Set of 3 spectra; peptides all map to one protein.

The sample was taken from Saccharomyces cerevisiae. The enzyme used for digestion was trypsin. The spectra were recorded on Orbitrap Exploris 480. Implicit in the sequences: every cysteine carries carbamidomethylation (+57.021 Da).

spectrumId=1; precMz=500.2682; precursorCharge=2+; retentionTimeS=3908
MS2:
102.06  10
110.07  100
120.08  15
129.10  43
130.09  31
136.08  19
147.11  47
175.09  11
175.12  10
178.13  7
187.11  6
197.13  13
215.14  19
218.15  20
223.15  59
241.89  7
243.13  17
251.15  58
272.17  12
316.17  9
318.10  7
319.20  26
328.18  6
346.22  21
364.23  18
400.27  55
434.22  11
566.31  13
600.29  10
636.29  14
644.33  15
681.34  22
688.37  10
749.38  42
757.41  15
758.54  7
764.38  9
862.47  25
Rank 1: HLIW[Oxidation]DTAK
Confidence: good
Assignments:
110.07 imm. H
129.10 y1-H2O
130.09 y1-NH3
147.11 y1
218.15 y2
223.15 a2
251.15 b2
316.17 internal IW[Oxidation]
319.20 y3
346.22 b3-H2O
364.23 b3
434.22 y4
566.31 b4
636.29 y5
681.34 b5
749.38 y6
764.38 b6-H2O
862.47 y7

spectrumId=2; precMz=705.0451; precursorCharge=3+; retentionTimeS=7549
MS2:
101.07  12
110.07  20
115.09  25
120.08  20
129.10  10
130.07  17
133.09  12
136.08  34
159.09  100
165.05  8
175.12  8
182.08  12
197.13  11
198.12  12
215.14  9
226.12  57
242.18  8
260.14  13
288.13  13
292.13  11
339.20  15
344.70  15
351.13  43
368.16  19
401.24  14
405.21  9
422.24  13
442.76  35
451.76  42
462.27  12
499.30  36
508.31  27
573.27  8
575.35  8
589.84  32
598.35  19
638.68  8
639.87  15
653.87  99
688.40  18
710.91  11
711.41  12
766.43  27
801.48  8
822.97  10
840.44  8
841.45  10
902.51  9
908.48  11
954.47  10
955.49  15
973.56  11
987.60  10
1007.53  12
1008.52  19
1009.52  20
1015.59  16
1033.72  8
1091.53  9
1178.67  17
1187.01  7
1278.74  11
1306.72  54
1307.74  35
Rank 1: RPISPHLTIYQPQLTWY
Confidence: firm
Assignments:
101.07 imm. Q
110.07 imm. H
136.08 imm. Y
159.09 imm. W
175.12 b3-H2O++
182.08 y1
197.13 internal LT-H2O
198.12 internal QP-CO
215.14 internal LT
226.12 internal QP
292.13 internal YQ
339.20 internal PQL
344.70 b6++
368.16 y2
401.24 b7++
405.21 internal IYQ
442.76 b8-H2O++
451.76 b8++
499.30 b9-H2O++
508.31 b9++
589.84 b10++
653.87 b11++
688.40 b6
766.43 b13++
801.48 b7
822.97 b14++
902.51 b8
1015.59 b9
1178.67 b10
1278.74 a11
1306.72 b11

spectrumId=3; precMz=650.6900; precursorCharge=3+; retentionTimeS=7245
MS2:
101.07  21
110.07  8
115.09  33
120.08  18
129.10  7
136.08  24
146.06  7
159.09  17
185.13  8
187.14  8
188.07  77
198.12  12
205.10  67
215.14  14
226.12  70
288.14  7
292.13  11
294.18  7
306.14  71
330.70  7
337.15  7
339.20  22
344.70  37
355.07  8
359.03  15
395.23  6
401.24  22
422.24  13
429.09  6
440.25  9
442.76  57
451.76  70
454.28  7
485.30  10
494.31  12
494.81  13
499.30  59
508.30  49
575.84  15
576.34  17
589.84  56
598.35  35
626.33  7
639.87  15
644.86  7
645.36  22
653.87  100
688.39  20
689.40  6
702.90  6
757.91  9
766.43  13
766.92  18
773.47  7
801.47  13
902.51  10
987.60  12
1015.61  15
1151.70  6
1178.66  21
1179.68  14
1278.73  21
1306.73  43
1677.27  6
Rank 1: RPISPHLTIYQPQLTW
Confidence: firm
Assignments:
101.07 imm. Q
110.07 imm. H
136.08 imm. Y
159.09 imm. W
187.14 internal LT-CO
198.12 internal QP-CO
205.10 y1
215.14 internal LT
226.12 internal QP
288.14 y2-H2O
292.13 internal YQ
306.14 y2
339.20 internal PQL
344.70 b6++
395.23 internal PISP
401.24 b7++
442.76 b8-H2O++
451.76 b8++
454.28 b4
499.30 b9-H2O++
508.30 b9++
589.84 b10++
626.33 y5-H2O
644.86 b11-H2O++
645.36 b11-NH3++
653.87 b11++
688.39 b6
757.91 b13-NH3++
766.43 b13++
766.92 b13++ M+1
801.47 b7
902.51 b8
1015.61 b9
1178.66 b10
1278.73 a11
1306.73 b11

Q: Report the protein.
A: Succinate dehydrogenase [ubiquinone] cytochrome b subunit, mitochondrial (SDH3, P33421).

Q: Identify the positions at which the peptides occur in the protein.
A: RPISPHLTIYQPQLTW (75-90), RPISPHLTIYQPQLTWY (75-91), HLIWDTAK (163-170).

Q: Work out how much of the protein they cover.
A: Residue count: 25 covered of 198 total (13%).